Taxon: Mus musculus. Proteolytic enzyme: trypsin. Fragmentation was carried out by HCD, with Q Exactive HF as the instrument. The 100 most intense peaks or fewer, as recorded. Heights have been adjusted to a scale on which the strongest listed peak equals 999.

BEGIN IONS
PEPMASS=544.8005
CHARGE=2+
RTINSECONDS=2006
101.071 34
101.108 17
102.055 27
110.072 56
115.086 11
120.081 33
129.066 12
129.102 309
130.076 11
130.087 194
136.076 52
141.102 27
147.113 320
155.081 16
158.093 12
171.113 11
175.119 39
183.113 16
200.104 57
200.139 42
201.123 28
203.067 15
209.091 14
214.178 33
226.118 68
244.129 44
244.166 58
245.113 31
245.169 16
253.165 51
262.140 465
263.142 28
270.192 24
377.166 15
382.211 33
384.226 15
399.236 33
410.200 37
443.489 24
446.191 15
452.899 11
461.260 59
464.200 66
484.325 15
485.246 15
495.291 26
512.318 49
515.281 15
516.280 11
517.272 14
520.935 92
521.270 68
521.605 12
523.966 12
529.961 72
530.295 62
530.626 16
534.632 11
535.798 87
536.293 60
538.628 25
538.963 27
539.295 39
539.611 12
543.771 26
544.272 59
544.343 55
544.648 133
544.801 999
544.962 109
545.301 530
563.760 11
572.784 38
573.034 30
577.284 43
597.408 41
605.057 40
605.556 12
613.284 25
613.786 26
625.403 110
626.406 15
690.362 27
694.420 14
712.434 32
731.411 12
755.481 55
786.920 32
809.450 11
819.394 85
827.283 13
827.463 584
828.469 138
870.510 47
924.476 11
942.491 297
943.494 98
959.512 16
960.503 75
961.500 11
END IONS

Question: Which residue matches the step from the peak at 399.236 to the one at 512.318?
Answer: The separation is 113.082, consistent with leucine or isoleucine (L/I) at residue mass 113.084.

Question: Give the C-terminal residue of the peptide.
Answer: That is lysine (K).

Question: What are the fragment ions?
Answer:
mz,ion
147.11,y(1) +K
262.14,y(2) +D
377.17,y(3) +D
464.20,y(4) +S
577.28,y(5) +L
690.36,y(6) +I
270.19,b(2) +IR
399.24,b(3) +E
512.32,b(4) +I
625.40,b(5) +L
712.43,b(6) +S
827.46,b(7) +D
942.49,b(8) +D
129.10,y(1)-H2O
130.09,y(1)-NH3
244.13,y(2)-H2O
245.11,y(2)-NH3
446.19,y(4)-H2O
253.17,b(2)-NH3
382.21,b(3)-NH3
495.29,b(4)-NH3
694.42,b(6)-H2O
809.45,b(7)-H2O
924.48,b(8)-H2O
484.33,a(4)
597.41,a(5)
535.80,precursor-H2O²⁺
544.80,precursor²⁺
183.11,int(LS-H2O)
201.12,int(LS)
203.07,int(SD)
101.11,K immonium
102.06,E immonium
263.14,y(2) isotope
545.30,precursor²⁺ isotope
626.41,b(5) isotope
828.47,b(7) isotope
943.49,b(8) isotope

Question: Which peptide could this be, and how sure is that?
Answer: IREILSDDK
Estimated probability: 99%
Not ruled out: none

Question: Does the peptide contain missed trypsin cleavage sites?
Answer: 1, namely after R2.

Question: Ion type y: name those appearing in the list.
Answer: y1, y2, y3, y4, y5 and y6.

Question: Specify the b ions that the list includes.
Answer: b2, b3, b4, b5, b6, b7 and b8.

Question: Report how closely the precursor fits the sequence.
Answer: The calculated m/z equals 544.8009; accordingly, the error equals -0.8 ppm.